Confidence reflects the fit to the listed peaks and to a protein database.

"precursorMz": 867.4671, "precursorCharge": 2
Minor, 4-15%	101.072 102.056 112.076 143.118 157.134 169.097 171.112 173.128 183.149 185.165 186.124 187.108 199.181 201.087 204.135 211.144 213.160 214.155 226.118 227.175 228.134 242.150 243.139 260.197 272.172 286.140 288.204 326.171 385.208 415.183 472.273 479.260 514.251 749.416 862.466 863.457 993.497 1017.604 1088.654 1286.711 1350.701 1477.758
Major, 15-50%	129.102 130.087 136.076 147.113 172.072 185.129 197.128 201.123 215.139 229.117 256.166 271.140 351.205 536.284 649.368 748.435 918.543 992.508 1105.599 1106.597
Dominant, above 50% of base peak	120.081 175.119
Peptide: GNVIDM[Oxidation]AVGVIIGGAFGK
Posterior probability: 0.98
Modifications: oxidation on M6; Monoisotopic mass: 1732.9182 Da; Share of listed intensity explained: 46%; Precursor neutral mass: 1732.920 Da; Order not fixed by the main ion series: G1-N2, D5-M6, G9-I11, G14-A15
Assigned peaks: 147.113 [y(1)+], 204.135 [y(2)+], 351.205 [y(3)+], 479.260 [y(5)+], 536.284 [y(6)+], 649.368 [y(7)+], 918.543 [y(10)+], 1017.604 [y(11)+], 1088.654 [y(12)+], 1350.701 [y(14)+], 172.072 [b(2)+], 271.140 [b(3)+], 129.102 [y(1)-H2O+], 130.087 [y(1)-NH3+], 186.124 [y(2)-H2O+], 187.108 [y(2)-NH3+], 1286.711 [y(14)-CH4SO+], 228.134 [internal-AVG], 256.166 [internal-VGV], 120.081 [imm(F)]

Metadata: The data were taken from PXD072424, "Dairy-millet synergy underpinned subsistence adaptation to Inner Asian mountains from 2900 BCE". Proteins were cut into peptides with trypsin. Instrument: Q Exactive HF.